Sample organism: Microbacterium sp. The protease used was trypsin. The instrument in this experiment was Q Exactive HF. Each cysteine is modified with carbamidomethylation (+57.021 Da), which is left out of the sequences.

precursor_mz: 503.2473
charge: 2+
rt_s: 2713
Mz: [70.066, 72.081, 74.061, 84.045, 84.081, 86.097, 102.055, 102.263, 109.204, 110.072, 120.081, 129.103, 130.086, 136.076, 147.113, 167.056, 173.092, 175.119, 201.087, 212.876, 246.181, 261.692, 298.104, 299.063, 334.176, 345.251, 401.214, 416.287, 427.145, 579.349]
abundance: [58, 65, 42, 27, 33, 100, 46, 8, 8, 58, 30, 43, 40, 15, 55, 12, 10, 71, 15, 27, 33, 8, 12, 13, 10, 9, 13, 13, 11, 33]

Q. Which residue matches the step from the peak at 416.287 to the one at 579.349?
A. The gap is 163.062, which matches tyrosine (Y), residue mass 163.063.

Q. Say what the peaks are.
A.
- imm V, 72.08
- a1, 84.05
- imm K-NH3, 84.08
- imm E, 102.06
- y1-H2O, 129.10
- y1-NH3, 130.09
- imm Y, 136.08
- y1, 147.11
- y2, 246.18
- b3, 298.10
- internal-YAV, 334.18
- y3, 345.25
- y4, 416.29
- b4, 427.15
- y5, 579.35

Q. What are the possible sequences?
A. [-17.0265]-QDAEYAVVK
Assignment confidence: 0.99
Alternatives: none in contention

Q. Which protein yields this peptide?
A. 50S ribosomal protein L10 (rplJ, A0ACD4B453, Microbacterium maritypicum), residues 43 to 51.

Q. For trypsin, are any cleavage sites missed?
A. None present.

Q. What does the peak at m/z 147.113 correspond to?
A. The ion observed at m/z 147.113 is y1. It represents the last residue (K), charge 1+.

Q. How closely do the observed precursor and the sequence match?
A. The expected m/z is 503.2480, making the error -1.4 ppm.